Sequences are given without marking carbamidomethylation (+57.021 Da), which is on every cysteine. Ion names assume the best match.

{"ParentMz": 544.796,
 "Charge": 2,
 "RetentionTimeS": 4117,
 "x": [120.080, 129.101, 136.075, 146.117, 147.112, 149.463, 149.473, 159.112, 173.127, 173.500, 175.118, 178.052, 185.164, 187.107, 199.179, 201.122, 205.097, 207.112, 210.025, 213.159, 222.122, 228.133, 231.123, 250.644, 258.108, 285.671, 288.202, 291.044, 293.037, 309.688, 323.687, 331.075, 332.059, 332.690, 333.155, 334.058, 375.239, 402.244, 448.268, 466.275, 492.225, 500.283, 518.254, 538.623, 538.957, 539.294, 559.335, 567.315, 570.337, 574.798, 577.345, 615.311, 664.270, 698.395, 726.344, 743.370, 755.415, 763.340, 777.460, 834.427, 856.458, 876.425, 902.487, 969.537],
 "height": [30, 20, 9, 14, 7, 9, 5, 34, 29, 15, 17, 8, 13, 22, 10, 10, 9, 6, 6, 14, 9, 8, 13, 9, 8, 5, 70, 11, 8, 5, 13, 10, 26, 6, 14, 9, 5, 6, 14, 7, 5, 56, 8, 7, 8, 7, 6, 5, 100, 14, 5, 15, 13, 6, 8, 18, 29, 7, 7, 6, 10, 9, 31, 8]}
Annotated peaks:
175.12  y1 +R
402.24  y4 +AVG
570.34  y6 +PA
285.67  y6^2
698.40  y7 +Q
755.42  y8 +G
902.49  y9 +F
187.11  b2 +SV
159.11  a2
228.13  int(AVG)
333.16  int(FGQ)
120.08  F immonium
Best match: SVFGQPAAVGR
Posterior probability: 0.99
Other possibilities: none
Modifications: none
Molecular formula: C48H77N15O14
Cleavages seen: 6 of 10
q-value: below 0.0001
Residues whose order the peaks leave open: S1-V2, P6-A7, A8-G10
Likely interfering peptide: TVKHPTLLQDPDLR/3 at m/z 544.97, with b2 201.12, y2 288.20, b4 466.28, y4 500.28, y5 615.31, y6 743.37, b7 777.46, y8 969.54

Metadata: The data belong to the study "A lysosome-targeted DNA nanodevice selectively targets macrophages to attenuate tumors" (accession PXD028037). Sample species: Mus musculus. The peptides come from proteins digested with trypsin. Peptides were fragmented with HCD and the spectra were recorded on Orbitrap Fusion Lumos.